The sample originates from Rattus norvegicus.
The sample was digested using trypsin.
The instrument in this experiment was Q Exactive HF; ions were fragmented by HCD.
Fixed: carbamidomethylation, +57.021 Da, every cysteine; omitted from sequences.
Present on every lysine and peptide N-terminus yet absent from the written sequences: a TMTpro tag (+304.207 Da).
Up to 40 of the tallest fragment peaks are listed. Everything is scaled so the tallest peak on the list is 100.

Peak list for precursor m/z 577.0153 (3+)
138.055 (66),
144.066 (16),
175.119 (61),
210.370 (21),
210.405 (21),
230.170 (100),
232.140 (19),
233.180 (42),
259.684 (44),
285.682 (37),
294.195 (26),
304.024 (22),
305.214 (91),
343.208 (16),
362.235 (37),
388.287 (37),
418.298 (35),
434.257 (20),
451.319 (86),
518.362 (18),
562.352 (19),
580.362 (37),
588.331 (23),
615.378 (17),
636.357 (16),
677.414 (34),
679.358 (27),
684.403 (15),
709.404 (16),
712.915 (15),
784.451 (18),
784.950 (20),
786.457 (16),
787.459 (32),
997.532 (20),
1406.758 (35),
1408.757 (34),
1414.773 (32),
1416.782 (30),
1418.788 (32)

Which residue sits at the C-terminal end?
Lysine, symbol K.

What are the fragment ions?
451.319 y_1+ +K, 580.362 y_2+ +E, 709.404 y_3+ +E, 684.403 y_6++ +PEK, 362.235 b_1+ +G, 588.331 b_3+ +PE, 562.352 y_2-H2O+, 305.214 intact tag

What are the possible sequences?
GPEKEEK
Match confidence: very high, 98%